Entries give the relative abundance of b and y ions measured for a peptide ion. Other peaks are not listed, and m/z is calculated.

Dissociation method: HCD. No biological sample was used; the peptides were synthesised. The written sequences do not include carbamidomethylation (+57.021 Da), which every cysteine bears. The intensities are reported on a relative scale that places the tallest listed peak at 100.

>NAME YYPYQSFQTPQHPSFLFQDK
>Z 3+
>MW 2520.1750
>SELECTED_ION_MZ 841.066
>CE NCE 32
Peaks
147.113 / 27 <y1>; 262.140 / 50 <y2>; 269.137 / 1 <y4²⁺>;
327.134 / 14 <b2>; 390.198 / 19 <y3>; 491.256 / 21 <y8²⁺>;
537.267 / 23 <y4>; 559.785 / 10 <y9²⁺>; 650.351 / 11 <y5>;
672.341 / 23 <y11²⁺>; 722.865 / 12 <y12²⁺>; 797.419 / 2 <y6>;
860.428 / 20 <y14²⁺>; 884.451 / 3 <y7>; 903.944 / 58 <y15²⁺>;
967.973 / 12 <y16²⁺>; 981.504 / 100 <y8>; 1049.505 / 18 <y17²⁺>;
1066.499 / 1 <b17²⁺>; 1098.031 / 28 <y18²⁺>; 1118.563 / 5 <y9>;
1246.621 / 4 <y10>; 1343.674 / 45 <y11>; 1444.722 / 11 <y12>

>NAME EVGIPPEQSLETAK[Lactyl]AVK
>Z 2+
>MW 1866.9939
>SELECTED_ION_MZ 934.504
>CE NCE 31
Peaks
147.113 / 13 <y1>; 229.118 / 12 <b2>; 246.181 / 2 <y2>;
286.140 / 23 <b3>; 317.218 / 2 <y3>; 399.224 / 6 <b4>;
517.334 / 2 <y4>; 588.372 / 3 <y5>; 593.329 / 1 <b6>;
686.870 / 3 <y12²⁺>; 689.419 / 2 <y6>; 722.372 / 1 <b7>;
735.396 / 100 <y13²⁺>; 791.938 / 1 <y14²⁺>; 818.462 / 3 <y7>;
820.449 / 1 <y15²⁺>; 850.430 / 1 <b8>; 931.546 / 1 <y8>;
937.463 / 1 <b9>; 1018.578 / 6 <y9>; 1050.547 / 1 <b10>;
1146.636 / 2 <y10>; 1179.589 / 2 <b11>; 1275.679 / 2 <y11>;
1280.637 / 2 <b12>; 1351.674 / 1 <b13>; 1372.732 / 3 <y12>;
1469.785 / 22 <y13>

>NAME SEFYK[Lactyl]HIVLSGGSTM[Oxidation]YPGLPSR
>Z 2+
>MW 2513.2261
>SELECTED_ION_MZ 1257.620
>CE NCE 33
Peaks
175.119 / 20 <y1>; 217.082 / 19 <b2>; 359.204 / 41 <y3>;
364.150 / 59 <b3>; 527.214 / 16 <b4>; 626.362 / 57 <y6>;
727.330 / 23 <b5>; 864.389 / 100 <b6>; 977.473 / 48 <b7>;
1076.541 / 37 <b8>; 1238.583 / 13 <y12>; 1325.615 / 24 <y13>;
1438.699 / 19 <y14>; 1537.768 / 19 <y15>; 1650.852 / 15 <y16>

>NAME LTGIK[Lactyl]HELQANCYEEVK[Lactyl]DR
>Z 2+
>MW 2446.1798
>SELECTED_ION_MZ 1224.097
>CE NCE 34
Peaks
175.119 / 100 <y1>; 215.139 / 17 <b2>; 272.160 / 42 <b3>;
290.146 / 20 <y2>; 385.245 / 21 <b4>; 490.262 / 46 <y3>;
585.361 / 22 <b5>; 589.330 / 50 <y4>; 718.373 / 44 <y5>;
722.420 / 63 <b6>; 847.416 / 26 <y6>; 851.462 / 93 <b7>;
964.546 / 37 <b8>; 1010.479 / 35 <y7>; 1092.605 / 30 <b9>;
1117.031 / 2 <y17²⁺>; 1137.041 / 6 <b18²⁺>; 1163.642 / 19 <b10>;
1277.685 / 6 <b11>

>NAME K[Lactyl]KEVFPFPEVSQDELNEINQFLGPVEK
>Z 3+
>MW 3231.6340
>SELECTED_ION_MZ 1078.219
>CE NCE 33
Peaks
147.113 / 51 <y1>; 276.155 / 51 <y2>; 375.224 / 100 <y3>;
472.277 / 19 <y4>; 529.298 / 39 <y5>; 642.382 / 14 <y6>;
704.398 / 19 <b5>; 948.519 / 22 <b7>; 1387.722 / 9 <y12>